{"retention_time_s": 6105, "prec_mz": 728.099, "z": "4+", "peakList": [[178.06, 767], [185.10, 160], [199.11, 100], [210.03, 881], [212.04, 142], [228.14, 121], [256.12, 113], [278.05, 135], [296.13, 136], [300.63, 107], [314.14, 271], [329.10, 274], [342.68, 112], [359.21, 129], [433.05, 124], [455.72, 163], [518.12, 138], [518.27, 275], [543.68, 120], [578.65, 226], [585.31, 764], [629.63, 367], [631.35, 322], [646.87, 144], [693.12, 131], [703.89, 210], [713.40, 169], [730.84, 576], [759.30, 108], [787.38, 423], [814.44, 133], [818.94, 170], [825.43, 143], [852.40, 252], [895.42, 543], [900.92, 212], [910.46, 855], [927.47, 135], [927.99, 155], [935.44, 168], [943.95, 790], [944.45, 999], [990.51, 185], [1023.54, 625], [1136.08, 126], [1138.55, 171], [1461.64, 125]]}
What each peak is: nothing assigned
ID: unidentified

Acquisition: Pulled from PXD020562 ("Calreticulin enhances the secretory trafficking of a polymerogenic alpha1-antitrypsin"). The sample was obtained from Homo sapiens. The sample: strain: Huh7.5; material: hepatoma cells; treatment: transfected with eYFP-ATZ; extract: GFP-Trap pull-down of eYFP-ATZ. Protease: trypsin. Fragmentation | HCD.